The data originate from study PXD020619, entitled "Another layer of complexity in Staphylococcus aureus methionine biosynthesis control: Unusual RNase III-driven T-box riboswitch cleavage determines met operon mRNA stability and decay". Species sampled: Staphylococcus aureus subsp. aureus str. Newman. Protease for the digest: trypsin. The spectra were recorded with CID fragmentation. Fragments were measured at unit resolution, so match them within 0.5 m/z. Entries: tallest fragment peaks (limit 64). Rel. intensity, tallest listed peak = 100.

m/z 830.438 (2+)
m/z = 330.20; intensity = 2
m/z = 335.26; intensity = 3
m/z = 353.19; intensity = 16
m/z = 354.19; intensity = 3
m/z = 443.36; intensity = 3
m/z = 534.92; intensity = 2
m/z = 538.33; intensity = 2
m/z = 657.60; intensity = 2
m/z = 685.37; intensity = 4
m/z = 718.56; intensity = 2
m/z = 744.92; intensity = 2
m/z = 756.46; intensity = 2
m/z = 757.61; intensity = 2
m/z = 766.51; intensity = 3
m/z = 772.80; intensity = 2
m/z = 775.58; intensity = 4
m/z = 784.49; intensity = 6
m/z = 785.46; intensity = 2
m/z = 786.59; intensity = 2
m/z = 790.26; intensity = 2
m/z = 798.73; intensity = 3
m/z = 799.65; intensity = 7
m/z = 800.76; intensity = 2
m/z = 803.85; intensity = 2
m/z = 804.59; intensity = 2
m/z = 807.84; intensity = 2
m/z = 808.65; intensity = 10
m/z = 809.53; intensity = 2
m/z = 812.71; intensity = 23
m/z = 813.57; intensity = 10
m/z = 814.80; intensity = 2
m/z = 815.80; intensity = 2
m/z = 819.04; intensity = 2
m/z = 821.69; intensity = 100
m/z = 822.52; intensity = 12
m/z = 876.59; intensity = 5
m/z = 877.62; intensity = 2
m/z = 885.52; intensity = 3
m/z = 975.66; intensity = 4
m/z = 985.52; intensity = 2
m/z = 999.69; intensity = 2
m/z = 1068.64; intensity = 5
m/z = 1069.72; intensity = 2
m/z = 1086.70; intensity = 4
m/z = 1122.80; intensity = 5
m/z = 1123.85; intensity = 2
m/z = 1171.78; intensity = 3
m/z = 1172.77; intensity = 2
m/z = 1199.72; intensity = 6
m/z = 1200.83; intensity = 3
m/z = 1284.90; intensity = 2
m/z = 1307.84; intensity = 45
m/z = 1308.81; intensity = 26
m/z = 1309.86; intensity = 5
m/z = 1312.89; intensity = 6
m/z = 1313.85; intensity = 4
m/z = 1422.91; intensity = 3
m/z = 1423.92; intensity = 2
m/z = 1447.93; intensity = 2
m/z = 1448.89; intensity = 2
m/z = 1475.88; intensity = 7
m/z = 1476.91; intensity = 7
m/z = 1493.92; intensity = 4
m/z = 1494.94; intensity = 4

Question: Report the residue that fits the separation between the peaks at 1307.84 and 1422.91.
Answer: The gap comes to 115.07. The residue that fits is aspartate (D), residue mass 115.03.

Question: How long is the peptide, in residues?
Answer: The peptide is 15 residues long.

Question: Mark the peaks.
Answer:
- 718.56: y6
- 775.58: y7
- 876.59: y8
- 975.66: y9
- 1122.80: y10
- 1307.84: y12
- 1422.91: y13
- 1493.92: y14
- 353.19: b3
- 538.33: b5
- 685.37: b6
- 784.49: b7
- 885.52: b8
- 999.69: b10
- 1086.70: b11
- 1199.72: b12
- 1312.89: b13
- 335.26: b3-H2O
- 766.51: b7-H2O
- 1068.64: b11-H2O
- 1171.78: a12
- 1447.93: a14
- 821.69: prec-H2O^2
- 354.19: b3 isotope
- 785.46: b7 isotope
- 877.62: y8 isotope
- 1123.85: y10 isotope
- 1200.83: b12 isotope
- 1308.81: y12 isotope
- 1313.85: b13 isotope
- 1423.92: y13 isotope
- 1494.94: y14 isotope

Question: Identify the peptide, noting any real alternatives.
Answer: R[Label:13C(6)15N(4)]ADGQFVTGGSILYR[Label:13C(6)15N(4)]
Probability: 0.99

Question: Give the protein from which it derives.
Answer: Large ribosomal subunit protein bL27 (rpmA, A6QHI7), residues 33 to 47.

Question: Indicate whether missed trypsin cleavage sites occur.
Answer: No site was missed.

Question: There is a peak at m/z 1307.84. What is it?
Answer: At m/z 1307.84 the ion is y12, which denotes the last 12 residues (GQFVTGGSILYR), charge 1+.